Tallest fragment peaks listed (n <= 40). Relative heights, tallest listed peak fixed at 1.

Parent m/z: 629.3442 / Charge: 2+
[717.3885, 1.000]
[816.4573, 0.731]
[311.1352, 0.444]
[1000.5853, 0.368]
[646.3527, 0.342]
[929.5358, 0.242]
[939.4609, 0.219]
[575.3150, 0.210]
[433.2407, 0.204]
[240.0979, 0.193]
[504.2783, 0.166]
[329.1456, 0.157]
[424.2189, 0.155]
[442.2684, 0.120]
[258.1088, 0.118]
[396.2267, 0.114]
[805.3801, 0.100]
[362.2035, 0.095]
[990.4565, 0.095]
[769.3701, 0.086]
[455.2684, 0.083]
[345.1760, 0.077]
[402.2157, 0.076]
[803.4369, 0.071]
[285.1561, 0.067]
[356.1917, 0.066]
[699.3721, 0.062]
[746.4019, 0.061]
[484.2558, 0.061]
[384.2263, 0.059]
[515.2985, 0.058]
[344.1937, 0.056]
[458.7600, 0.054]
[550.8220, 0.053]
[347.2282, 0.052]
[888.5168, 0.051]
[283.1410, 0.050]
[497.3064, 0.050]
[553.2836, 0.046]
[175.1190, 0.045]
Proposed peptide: EQALVAAAAAQSK
Assignment confidence: 0.99
PTMs: none; Molecular formula: C53H92N16O19; Calculated mass: 1256.6725 Da; Bond coverage: 9 of 12
Fragment assignments: b2-H2O 240.0979, b2 258.1088, int. AAAA 285.1561, b3-H2O 311.1352, b3 329.1456, y3-H2O 344.1937, y3-NH3 345.1760, y3 362.2035, b4-H2O 424.2189, y4 433.2407, y5 504.2783, y6 575.3150, y7 646.3527, y8-H2O 699.3721, y8 717.3885, y9 816.4573, y10 929.5358, y11 1000.5853

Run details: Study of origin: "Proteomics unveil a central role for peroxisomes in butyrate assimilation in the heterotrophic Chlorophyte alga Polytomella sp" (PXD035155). The sample was obtained from Polytomella sp. SAG 198.80. Sample conditions: strain: SAG 198.80; material: cells; medium: HBP medium with butyrate (1 gC/L); time: exponential growth phase. Peptides were generated by digestion with trypsin. The instrument was Q Exactive HF.